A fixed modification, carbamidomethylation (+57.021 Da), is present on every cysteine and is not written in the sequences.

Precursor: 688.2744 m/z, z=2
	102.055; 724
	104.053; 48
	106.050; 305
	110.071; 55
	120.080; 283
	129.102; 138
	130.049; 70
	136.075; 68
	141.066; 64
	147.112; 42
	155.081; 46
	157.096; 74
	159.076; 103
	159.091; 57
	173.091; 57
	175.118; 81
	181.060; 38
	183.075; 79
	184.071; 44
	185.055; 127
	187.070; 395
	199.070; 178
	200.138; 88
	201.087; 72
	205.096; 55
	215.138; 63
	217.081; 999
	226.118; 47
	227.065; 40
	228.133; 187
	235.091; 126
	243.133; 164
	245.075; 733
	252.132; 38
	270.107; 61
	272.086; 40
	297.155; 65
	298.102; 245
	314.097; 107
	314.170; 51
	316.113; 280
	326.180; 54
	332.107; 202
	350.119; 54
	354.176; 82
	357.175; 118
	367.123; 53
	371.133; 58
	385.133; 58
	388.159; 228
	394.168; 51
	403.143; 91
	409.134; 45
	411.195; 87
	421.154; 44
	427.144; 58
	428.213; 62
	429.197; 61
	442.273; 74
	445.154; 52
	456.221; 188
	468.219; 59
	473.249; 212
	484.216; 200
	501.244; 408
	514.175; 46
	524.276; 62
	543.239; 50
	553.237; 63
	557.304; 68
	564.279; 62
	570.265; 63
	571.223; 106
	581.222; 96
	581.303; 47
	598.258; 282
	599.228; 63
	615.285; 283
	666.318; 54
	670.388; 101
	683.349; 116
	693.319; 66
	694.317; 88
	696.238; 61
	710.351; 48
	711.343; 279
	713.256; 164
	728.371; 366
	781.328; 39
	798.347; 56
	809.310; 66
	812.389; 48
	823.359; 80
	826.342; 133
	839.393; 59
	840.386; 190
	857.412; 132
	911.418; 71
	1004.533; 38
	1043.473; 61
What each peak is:
- y1+, 106.050
- y2+, 235.091
- y3+, 350.119
- y4+, 421.154
- b2+, 205.096
- b5+, 599.228
- b6+, 713.256
- b7+, 826.342
- y2-H2O+, 217.081
- y3-H2O+, 332.107
- y4-H2O+, 403.143
- b4-H3PO4+, 388.159
- b5-H3PO4+, 501.244
- b6-H3PO4+, 615.285
- b6-NH3+, 696.238
- b7-H3PO4+, 728.371
- b7-NH3+, 809.310
- b8-H3PO4+, 857.412
- b10-H3PO4+, 1043.473
- a5+, 571.223
- a7+, 798.347
- int(EAD-H2O), 298.102
- int(LEA), 314.170
- int(EAD), 316.113
- int(NLE), 357.175
- int(NLEA), 428.213
- int(LEAD), 429.197
- int(EADE), 445.154
- imm(E), 102.055
- imm(F), 120.080
Top hit: FGS[Phospho]NINLEADES
Confidence: high
Modified residues: phosphorylation on S3
Calculated mass: 1374.5341 Da
Error: +0.1 ppm
Intensity explained: 46%
Cleavages seen: 8 of 11
Protein match: Prefoldin subunit 4 (PFDN4, A0A1D5RGY0)
Organism: Macaca mulatta
Precursor neutral mass: 1374.534 Da
Order not fixed by the main ion series: F1-G2, S3-I5

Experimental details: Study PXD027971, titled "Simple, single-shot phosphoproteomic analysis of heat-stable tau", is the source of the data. The study covers Macaca mulatta and Rattus norvegicus. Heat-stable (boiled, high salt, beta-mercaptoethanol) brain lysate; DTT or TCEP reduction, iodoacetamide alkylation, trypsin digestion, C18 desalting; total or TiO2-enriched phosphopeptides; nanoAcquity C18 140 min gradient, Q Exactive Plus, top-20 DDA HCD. The sample: material: dorsolateral prefrontal cortex; time: 7 years of age; age group: young; extract: heat-stable fraction, TiO2 phosphopeptide enrichment. The protein sample was treated with trypsin for digestion.